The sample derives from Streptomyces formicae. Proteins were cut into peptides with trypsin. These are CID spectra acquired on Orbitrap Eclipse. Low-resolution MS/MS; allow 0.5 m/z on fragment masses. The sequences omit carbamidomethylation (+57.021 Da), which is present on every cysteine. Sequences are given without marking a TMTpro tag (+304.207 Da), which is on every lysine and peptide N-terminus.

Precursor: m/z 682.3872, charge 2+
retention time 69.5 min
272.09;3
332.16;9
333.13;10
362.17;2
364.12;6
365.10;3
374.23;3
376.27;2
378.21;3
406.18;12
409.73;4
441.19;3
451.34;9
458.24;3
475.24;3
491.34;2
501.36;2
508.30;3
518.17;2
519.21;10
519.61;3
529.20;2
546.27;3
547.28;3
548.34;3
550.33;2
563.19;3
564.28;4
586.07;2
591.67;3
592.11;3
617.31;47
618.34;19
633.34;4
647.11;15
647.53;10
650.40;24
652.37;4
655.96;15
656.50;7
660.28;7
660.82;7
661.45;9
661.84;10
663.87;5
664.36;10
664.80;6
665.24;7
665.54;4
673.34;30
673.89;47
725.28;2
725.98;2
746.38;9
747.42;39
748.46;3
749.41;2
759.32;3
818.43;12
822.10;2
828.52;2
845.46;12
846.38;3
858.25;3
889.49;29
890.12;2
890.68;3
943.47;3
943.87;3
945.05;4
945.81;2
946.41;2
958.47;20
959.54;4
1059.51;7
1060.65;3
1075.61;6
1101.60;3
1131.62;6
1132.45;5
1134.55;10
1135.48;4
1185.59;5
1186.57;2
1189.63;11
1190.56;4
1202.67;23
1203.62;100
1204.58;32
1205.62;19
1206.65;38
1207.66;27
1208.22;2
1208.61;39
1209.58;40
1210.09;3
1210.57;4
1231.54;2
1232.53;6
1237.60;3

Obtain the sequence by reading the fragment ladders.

Precursor: m/z 682.3872; charge: 2+; neutral mass: 1362.760 Da.

y series (read from the C-terminus; start 19.018, water plus a proton):
y(n) 475.24: +456.22 = unidentified residues
y(n) 546.27: +71.03 = A
y(n) 617.31: +71.04 = A
y(n) 746.38: +129.07 = E
y(n) 845.46: +99.08 = V
y(n) 958.47: +113.01 = L/I
Beyond the last y ion, up to the whole peptide (MH+): 405.30 = T with the terminal +304.21

b series (read from the N-terminus; start 1.007, a proton):
b1 406.18: +405.17 = T with the terminal +304.21
b2 519.21: +113.03 = L/I
b3 618.34: +99.13 = V
b4 747.42: +129.08 = E
b5 818.43: +71.01 = A
b6 889.49: +71.06 = A
b7 1075.61: +186.12 = W
b8 1189.63: +114.02 = N
Difference between MH+ less water and the last b ion: 156.13 = R

The spectrum is assigned to TLVEAAWNR, calculated mass 1362.758 Da. The steps do not tell L from I, so the letters chosen there are not shown by the ladders.

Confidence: 0.99
Matched peaks: y2-NH3 272.09 | a1 378.21 | b1 406.18 | y3-NH3 458.24 | y3 475.24 | a2 491.34 | b2-H2O 501.36 | b2 519.21 | y4-NH3 529.20 | y4 546.27 | y5 617.31 | b3 618.34 | p-H2O++ 673.34 | y6 746.38 | b4 747.42 | b4 isotope 748.46 | b5 818.43 | y7 845.46 | y7 isotope 846.38 | b6 889.49 | y8 958.47 | y8 isotope 959.54 | b7 1075.61 | b8 1189.63 | b8 isotope 1190.56